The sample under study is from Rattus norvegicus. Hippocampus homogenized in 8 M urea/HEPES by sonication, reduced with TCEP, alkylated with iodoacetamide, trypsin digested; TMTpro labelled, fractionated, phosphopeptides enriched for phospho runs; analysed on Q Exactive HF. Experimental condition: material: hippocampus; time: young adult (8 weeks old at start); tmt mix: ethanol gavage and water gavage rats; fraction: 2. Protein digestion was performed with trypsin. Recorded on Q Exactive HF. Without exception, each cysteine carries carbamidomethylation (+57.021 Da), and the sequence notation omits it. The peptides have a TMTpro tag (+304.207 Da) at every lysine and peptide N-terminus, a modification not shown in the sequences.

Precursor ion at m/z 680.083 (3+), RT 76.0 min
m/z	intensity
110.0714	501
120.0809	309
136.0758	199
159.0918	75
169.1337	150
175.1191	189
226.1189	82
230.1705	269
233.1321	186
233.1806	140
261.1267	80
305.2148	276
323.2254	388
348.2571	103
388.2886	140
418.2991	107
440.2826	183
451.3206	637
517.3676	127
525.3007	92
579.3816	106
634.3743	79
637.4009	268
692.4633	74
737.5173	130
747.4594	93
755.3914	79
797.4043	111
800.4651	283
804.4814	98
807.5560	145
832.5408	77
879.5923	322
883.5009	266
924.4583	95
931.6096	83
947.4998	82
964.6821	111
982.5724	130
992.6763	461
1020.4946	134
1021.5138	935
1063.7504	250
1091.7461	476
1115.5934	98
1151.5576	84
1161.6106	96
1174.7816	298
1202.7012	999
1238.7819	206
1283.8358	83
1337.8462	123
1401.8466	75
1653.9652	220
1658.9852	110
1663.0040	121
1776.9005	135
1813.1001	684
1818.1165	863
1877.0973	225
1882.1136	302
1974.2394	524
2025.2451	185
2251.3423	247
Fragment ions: 451.3206 = y1, 637.4009 = y2, 800.4651 = y3, 947.4998 = y4, 737.5173 = b1, 879.5923 = b3, 992.6763 = b4, 1091.7461 = b5, 1238.7819 = b6, 1401.8466 = b7, 883.5009 = y4-CH4SO, 982.5724 = y5-CH4SO, 1174.7816 = b6-CH4SO, 1337.8462 = b7-CH4SO, 964.6821 = a4, 1063.7504 = a5, 136.0758 = Imm-Y, 159.0918 = Imm-W, 305.2148 = cleaved tag
Candidate sequences: {"KAALVM[+15.9949]YWK": "99%"}
Formula: C78[13C]21H159N15[15N]6O21S | Monoisotopic mass: 2037.2267 Da | Explained intensity: 32% | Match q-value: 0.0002 | Source protein: Wolframin ER transmembrane glycoprotein (Wfs1, E9PT53) | Residues: 232-240 | Species: Rattus norvegicus | Measured neutral mass: 2037.227 Da | Order not shown by the fragments: none